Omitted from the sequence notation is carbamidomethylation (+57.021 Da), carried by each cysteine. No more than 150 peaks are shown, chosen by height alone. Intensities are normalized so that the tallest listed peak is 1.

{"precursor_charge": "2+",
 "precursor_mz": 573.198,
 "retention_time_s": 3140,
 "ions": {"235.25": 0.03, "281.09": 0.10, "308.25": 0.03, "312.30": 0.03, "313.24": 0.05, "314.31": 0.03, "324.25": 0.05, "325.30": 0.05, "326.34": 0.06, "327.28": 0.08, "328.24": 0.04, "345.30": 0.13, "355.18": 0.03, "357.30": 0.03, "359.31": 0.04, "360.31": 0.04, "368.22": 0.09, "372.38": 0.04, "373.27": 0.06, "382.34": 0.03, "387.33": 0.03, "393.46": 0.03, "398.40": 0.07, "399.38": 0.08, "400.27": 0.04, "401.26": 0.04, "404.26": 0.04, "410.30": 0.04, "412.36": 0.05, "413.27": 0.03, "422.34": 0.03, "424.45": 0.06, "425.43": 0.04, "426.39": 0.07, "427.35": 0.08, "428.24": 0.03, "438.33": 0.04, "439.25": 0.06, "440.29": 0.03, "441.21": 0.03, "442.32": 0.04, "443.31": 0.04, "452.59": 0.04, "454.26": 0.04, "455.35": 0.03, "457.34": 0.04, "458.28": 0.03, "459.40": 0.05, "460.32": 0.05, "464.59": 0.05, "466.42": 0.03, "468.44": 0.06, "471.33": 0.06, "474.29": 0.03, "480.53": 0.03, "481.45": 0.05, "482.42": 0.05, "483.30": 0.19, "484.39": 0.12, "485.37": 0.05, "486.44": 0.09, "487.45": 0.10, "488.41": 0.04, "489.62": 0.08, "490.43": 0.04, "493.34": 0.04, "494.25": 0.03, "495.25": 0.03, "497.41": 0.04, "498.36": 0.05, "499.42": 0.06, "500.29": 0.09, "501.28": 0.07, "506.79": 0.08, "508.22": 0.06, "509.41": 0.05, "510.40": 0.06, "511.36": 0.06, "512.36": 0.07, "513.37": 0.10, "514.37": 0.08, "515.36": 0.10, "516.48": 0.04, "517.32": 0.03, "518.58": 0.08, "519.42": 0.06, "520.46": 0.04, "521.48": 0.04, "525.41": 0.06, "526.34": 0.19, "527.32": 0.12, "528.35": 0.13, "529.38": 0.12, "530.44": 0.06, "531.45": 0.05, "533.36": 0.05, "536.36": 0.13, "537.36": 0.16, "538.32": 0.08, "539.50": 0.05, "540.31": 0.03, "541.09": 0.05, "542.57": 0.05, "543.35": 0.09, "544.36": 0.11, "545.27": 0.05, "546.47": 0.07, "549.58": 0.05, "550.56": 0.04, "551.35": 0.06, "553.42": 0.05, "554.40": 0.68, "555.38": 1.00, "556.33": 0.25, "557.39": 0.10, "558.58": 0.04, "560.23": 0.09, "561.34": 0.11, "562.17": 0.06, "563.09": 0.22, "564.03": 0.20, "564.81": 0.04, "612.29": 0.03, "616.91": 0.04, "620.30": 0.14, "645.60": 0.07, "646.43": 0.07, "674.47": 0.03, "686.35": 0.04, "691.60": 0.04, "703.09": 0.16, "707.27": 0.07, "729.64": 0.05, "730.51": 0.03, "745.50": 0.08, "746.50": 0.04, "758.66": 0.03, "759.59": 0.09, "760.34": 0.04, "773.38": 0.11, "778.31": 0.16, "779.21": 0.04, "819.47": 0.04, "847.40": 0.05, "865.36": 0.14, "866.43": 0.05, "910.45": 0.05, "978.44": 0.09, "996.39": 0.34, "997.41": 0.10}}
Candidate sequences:
1. ADGESCSASMM, probability 90%
Molecular formula: C41H68N12O20S3
Calculated mass: 1144.3835 Da
Intensity explained: 17%
Cleavages seen: 6 of 10
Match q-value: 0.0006
Peptide ends: one end was not made by the enzyme
Order not shown by the fragments: A1-E4, S5-C6
Peaks accounted for: 281.09: y2, 368.22: y3, 439.25: y4, 526.34: y5, 773.38: y7, 373.27: b4, 620.30: b6, 707.27: b7, 778.31: b8, 865.36: b9, 996.39: b10, 355.18: b4-H2O, 760.34: b8-H2O, 978.44: b10-H2O, 345.30: a4, 779.21: b8 13C, 866.43: b9 13C, 997.41: b10 13C

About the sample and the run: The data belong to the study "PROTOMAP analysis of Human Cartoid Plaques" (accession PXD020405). Sample organism: Homo sapiens. The protease here was trypsin. Fragmentation by CID. Fragment m/z values are accurate only to about 0.5.